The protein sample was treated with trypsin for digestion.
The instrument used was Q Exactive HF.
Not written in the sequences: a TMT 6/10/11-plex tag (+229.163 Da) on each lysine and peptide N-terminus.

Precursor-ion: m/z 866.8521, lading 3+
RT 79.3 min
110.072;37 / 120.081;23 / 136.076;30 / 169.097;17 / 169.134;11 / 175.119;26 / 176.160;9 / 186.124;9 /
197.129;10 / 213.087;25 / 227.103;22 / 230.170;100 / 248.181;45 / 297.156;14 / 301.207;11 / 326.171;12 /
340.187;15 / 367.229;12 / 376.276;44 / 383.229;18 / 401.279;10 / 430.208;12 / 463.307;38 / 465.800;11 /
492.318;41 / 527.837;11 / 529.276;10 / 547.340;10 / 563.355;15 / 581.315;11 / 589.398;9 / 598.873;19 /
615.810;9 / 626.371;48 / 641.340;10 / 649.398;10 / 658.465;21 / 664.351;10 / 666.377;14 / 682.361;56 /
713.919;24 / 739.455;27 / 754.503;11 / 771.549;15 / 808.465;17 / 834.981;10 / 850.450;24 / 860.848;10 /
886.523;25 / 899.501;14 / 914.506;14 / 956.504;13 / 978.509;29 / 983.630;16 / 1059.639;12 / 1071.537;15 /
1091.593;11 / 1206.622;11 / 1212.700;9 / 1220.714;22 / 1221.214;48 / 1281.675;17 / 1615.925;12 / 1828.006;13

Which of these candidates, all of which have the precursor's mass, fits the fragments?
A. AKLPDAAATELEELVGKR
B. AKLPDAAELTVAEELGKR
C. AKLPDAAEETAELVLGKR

A, namely AKLPDAAATELEELVGKR. b and y ions matched: 21 for A, 14 for B and 16 for C.

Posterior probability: 99%
What each peak is: 175.119 [y1]; 230.170 [cleaved tag]; 301.207 [b1]; 326.171 [internal-LPD]; 401.279 [y5++]; 465.800 [y6++]; 492.318 [b5++]; 527.837 [b6++]; 563.355 [b7++]; 589.398 [y3]; 598.873 [b8++]; 649.398 [b9++]; 658.465 [b2]; 713.919 [b10++]; 771.549 [b3]; 808.465 [y13++]; 834.981 [b12++]; 860.848 [precursor-H2O+++]; 899.501 [b13++]; 914.506 [y15++]; 983.630 [b5]; 1059.639 [y7]; 1615.925 [y13]; 1828.006 [y15]